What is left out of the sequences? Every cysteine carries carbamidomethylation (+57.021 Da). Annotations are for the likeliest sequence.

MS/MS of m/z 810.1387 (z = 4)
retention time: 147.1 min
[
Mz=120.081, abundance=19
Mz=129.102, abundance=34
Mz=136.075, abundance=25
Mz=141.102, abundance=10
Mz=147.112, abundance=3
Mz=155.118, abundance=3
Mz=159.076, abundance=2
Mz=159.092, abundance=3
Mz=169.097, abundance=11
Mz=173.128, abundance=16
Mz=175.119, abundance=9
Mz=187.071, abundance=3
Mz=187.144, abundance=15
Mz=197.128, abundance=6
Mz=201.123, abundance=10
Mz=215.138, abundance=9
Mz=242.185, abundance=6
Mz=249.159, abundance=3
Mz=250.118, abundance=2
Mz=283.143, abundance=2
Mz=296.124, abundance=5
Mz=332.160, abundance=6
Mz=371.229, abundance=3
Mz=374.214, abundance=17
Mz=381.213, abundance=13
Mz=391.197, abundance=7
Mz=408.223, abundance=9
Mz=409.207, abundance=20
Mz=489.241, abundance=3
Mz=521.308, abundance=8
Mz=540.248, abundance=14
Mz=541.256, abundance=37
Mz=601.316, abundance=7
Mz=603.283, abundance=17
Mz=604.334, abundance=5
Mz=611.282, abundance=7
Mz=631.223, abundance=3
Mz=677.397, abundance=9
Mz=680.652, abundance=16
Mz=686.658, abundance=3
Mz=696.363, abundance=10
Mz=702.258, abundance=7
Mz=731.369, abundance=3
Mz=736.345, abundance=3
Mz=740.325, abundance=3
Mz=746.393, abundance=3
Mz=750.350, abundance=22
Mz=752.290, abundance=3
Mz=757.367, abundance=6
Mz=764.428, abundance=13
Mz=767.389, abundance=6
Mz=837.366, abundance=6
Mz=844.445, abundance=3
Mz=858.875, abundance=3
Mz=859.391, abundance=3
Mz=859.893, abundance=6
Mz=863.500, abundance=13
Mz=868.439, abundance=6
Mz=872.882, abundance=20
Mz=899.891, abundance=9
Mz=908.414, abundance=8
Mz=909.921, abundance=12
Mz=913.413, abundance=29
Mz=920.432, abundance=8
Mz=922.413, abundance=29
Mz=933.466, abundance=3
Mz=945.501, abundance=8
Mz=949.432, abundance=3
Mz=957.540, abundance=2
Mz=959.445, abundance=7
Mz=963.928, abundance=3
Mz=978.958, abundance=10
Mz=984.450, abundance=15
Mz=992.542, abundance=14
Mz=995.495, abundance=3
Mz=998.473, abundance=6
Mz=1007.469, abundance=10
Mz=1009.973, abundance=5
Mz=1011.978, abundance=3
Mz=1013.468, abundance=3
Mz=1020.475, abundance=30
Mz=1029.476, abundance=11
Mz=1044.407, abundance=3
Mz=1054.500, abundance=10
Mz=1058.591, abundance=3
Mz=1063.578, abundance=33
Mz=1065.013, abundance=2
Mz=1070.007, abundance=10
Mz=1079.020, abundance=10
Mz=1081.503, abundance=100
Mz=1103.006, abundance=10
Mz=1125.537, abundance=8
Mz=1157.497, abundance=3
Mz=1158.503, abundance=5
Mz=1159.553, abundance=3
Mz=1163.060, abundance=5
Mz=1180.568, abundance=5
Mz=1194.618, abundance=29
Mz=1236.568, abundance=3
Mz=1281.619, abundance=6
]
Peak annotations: 175.119 [y1] | 374.214 [y3] | 489.241 [y4] | 603.283 [y5] | 750.350 [y6] | 913.413 [y7] | 984.450 [y8] | 1081.503 [y9] | 541.256 [y9++] | 1180.568 [y10] | 1281.619 [y11] | 859.391 [y15++] | 909.921 [y16++] | 959.445 [y17++] | 1009.973 [y18++] | 1103.006 [y20++] | 1159.553 [y21++] | 242.185 [b2] | 371.229 [b3] | 757.367 [b7] | 920.432 [b8] | 837.366 [b15++] | 872.882 [b16++] | 922.413 [b17++] | 978.958 [b18++] | 1029.476 [b19++] | 1079.020 [b20++] | 1163.060 [b22++] | 1020.475 [b19-H2O++] | 1070.007 [b20-H2O++] | 141.102 [int(PA-CO)] | 159.076 [int(DA-CO)] | 169.097 [int(PA)] | 173.128 [int(TV-CO)] | 187.071 [int(DA)] | 187.144 [int(IT-CO)] | 197.128 [int(VP)] | 201.123 [int(TV)] | 215.138 [int(IT)] | 332.160 [int(PAY)] | 120.081 [F immonium] | 136.075 [Y immonium] | 859.893 [y15++ isotope]
Proposed peptides:
#1 LKEDAEAYLGETVTDAVITVPAYFNDAQR with a potassium ion in place of a proton (+37.956 Da); the site is not settled | 0.90

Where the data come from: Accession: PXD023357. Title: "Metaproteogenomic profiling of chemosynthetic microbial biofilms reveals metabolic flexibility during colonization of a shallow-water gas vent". Conditions of this sample: organism: microbial mat metagenome (Epsilon- and Gammaproteobacteria); material: filamentous microbial biofilm; setting: shallow-water marine gas vent, about 3 m depth; extract: total protein, Laemmli buffer and urea, in-gel trypsin digest; method: label-free nanoLC-MS/MS, C18, Q Exactive HF, data-dependent acquisition. enzyme=trypsin.